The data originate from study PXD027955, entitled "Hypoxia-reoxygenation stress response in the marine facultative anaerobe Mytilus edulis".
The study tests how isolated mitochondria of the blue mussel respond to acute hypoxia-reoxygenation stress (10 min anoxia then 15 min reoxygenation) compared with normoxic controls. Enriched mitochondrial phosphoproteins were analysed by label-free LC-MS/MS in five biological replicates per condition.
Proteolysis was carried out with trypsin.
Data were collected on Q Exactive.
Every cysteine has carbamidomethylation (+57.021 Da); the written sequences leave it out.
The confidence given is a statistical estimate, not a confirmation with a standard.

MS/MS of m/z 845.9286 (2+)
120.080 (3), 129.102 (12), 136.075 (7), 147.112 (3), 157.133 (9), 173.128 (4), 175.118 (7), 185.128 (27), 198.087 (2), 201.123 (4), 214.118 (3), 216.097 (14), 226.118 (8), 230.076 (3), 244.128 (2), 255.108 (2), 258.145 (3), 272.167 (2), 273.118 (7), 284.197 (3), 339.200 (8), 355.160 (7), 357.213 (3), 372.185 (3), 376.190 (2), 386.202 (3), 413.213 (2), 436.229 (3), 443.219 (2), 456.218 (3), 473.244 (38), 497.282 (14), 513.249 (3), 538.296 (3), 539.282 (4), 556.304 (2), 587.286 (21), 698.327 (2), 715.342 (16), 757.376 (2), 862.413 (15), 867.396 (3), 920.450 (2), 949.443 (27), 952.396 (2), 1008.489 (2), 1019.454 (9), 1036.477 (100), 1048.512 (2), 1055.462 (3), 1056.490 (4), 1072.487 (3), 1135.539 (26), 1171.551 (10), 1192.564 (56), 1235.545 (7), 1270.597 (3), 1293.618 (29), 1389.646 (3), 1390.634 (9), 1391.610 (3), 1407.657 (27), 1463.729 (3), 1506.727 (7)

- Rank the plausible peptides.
  * IAVNTGVSSFQNPGGSR [0.99]

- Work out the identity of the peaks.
  imm(F) 120.08; a2 157.13; y1 175.12; b2 185.13; int. NT-H2O 198.09; int. VN 214.12; int. NT 216.10; int. GVS-H2O 226.12; int. GVS 244.13; int. NTG-H2O 255.11; int. TGV 258.15; int. NTG 273.12; b3 284.20; int. VNTG 372.19; y4 376.19; int. AVNT 386.20; y5-NH3 456.22; y5 473.24; b6-H2O 538.30; b6-NH3 539.28; b6 556.30; y6 587.29; y7-NH3 698.33; y7 715.34; y8 862.41; y9 949.44; y10-NH3 1019.45; y10 1036.48; y11 1135.54; y12 1192.56; y13 1293.62; y14-H2O 1389.65; y14-NH3 1390.63; y14 1407.66; y15 1506.73

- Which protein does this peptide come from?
  ADAM17 (MEDL_63361, A0A8S3VAE9), residues 298 to 314.

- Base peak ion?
  m/z 1036.477 corresponds to y10, i.e. the last 10 residues (SSFQNPGGSR), charge 1+.

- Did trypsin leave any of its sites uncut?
  It has none.